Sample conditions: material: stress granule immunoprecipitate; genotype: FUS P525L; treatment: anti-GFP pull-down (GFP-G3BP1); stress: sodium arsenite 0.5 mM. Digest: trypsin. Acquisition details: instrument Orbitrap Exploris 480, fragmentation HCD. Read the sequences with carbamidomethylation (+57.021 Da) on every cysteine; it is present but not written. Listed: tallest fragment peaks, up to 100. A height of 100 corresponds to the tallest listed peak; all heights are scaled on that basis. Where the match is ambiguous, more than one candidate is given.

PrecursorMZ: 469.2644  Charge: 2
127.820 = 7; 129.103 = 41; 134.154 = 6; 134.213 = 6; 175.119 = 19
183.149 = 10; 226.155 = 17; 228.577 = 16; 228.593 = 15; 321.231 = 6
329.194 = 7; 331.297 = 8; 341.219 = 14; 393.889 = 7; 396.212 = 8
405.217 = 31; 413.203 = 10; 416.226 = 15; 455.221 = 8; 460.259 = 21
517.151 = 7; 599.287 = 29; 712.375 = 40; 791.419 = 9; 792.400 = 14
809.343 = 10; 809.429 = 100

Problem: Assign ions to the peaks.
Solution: y1 +R at 175.119, y5 at 599.287, y6 +L at 712.375, y7 +P at 809.429, y7 2+ at 405.217, b2 +KP at 226.155, y7-H2O at 791.419, y7-NH3 at 792.400, y7-H2O 2+ at 396.212, b3-H2O at 321.231, precursor-H2O 2+ at 460.259

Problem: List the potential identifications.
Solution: KPLETGHR
Estimated probability: 0.98
Other contenders: none